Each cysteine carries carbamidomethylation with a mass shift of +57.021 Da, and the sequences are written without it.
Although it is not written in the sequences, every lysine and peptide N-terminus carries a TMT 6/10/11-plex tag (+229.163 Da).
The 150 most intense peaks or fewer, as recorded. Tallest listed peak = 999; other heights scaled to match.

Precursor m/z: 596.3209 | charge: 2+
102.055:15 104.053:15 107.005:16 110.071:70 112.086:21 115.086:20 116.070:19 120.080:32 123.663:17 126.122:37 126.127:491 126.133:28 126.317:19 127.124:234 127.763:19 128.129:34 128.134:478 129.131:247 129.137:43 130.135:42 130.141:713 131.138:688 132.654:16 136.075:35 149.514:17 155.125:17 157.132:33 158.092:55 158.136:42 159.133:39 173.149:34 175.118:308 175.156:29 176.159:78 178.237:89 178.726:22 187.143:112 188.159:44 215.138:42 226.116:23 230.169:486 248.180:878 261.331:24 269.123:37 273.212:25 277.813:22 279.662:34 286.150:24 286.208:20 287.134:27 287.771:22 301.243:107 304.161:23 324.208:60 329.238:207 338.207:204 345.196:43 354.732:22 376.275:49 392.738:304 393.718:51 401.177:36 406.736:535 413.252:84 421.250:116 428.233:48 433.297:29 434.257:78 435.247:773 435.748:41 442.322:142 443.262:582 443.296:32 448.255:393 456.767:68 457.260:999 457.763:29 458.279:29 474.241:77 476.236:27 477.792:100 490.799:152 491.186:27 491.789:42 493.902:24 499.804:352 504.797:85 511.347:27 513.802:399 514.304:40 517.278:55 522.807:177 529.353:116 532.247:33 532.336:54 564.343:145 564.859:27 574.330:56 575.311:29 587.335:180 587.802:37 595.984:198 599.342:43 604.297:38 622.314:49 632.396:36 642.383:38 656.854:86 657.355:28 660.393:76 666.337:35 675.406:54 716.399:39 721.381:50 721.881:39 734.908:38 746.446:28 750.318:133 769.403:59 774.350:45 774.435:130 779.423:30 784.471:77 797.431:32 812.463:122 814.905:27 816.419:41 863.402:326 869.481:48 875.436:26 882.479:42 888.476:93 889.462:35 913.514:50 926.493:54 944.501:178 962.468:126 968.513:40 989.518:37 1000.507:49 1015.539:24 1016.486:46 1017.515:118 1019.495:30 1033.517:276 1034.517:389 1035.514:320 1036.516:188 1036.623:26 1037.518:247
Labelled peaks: y_1+ 175.12; y_2+ 304.16; y_4+ 532.25; y_6+ 750.32; y_7+ 863.40; b_1+ 329.24; b_2+ 442.32; b_3+ 529.35; b_4+ 660.39; b_5+ 774.44; b_6+ 888.48; b_7+ 1017.52; y_1-NH3+ 158.09; y_2-H2O+ 286.15; y_2-NH3+ 287.13; y_3-NH3+ 401.18; b_3-H2O+ 511.35; b_4-H2O+ 642.38; a_1+ 301.24; a_4+ 632.40; a_5+ 746.45; precursor-NH3++ 587.80; immonium E 102.06; immonium M 104.05; immonium R-NH3 112.09; whole tag 230.17; tag reporter 126.12; tag reporter 126.13; tag reporter 126.13; tag reporter 127.12; tag reporter 128.13; tag reporter 128.13; tag reporter 129.13; tag reporter 129.14; tag reporter 130.14; tag reporter 130.14; tag reporter 131.14
Top candidate: VISMNNER
P(correct): 99%
PTMs: only the fixed ones | Elemental formula: C46[13C]4H87N14[15N]O16S | Mass error: -0.7 ppm | Protein's organism: Felis catus | Order taken from the database: none

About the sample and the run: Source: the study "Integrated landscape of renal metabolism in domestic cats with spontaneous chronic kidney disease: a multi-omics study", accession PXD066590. The sample was prepared from Felis catus. Experimental condition: material: kidney cortex. The digestion used trypsin. Note that the instrument was Orbitrap Fusion Lumos.